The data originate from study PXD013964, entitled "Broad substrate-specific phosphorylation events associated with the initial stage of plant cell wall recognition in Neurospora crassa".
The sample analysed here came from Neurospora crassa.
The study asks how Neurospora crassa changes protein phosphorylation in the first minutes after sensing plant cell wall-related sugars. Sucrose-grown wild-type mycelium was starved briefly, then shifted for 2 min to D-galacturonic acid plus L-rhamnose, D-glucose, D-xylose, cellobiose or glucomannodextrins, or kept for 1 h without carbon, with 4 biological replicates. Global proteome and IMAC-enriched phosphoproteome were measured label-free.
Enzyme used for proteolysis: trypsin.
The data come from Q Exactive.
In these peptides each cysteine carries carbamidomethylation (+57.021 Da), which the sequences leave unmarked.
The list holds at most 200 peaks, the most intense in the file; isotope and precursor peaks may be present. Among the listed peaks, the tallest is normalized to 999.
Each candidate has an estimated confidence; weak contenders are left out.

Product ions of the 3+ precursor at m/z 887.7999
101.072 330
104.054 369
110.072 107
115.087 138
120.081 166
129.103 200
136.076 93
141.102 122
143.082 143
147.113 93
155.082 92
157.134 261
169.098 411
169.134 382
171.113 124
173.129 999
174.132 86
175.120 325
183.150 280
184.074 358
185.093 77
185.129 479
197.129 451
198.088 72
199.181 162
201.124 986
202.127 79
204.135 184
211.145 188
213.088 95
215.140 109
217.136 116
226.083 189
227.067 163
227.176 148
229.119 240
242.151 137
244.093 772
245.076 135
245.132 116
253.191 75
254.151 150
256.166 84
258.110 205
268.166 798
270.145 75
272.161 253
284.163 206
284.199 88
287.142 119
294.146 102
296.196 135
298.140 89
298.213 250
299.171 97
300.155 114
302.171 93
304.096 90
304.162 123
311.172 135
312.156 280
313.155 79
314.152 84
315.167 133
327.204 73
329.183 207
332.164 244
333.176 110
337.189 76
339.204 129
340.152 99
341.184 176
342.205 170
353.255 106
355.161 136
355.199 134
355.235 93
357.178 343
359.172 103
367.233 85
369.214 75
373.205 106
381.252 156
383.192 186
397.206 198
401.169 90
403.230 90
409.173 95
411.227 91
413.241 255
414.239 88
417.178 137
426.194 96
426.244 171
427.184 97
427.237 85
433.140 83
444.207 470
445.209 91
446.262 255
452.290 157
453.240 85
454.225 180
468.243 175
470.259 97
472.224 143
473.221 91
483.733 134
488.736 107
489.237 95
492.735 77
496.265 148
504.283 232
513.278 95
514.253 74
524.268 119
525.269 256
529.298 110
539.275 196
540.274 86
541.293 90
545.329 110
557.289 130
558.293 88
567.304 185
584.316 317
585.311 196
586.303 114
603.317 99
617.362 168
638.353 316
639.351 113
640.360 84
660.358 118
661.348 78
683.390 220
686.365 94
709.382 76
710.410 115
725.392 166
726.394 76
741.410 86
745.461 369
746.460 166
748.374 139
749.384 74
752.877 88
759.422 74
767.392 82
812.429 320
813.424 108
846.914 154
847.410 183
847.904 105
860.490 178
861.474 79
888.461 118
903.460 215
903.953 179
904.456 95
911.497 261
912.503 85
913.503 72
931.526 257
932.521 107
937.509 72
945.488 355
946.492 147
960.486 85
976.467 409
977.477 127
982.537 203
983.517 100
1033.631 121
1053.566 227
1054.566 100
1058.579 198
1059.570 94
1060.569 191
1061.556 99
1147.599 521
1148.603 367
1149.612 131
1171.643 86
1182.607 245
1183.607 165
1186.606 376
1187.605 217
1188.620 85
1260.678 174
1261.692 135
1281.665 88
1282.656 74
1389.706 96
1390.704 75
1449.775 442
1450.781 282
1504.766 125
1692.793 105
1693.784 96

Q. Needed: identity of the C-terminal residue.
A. Lysine, written K.

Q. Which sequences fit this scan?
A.
* AADPVALATSIAMPAVEAAVEVAQTHK | 99%

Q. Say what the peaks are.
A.
- 101.072: immonium Q
- 104.054: immonium M
- 110.072: immonium H
- 115.087: a2+
- 129.103: y1-H2O+
- 143.082: b2+
- 147.113: y1+
- 258.110: b3+
- 355.161: b4+
- 454.225: b5+
- 513.278: y4+
- 525.269: b6+
- 584.316: y5+
- 638.353: b7+
- 639.351: b7+ isotope
- 640.360: b7+ 2nd isotope
- 683.390: y6+
- 709.382: b8+
- 725.392: y14++
- 812.429: y7+
- 911.497: y8+
- 912.503: y8+ isotope
- 913.503: y8+ 2nd isotope
- 982.537: y9+
- 1053.566: y10+
- 1054.566: y10+ isotope
- 1060.569: y21-NH3++
- 1182.607: y11+
- 1183.607: y11+ isotope
- 1449.775: y14+
- 1450.781: y14+ isotope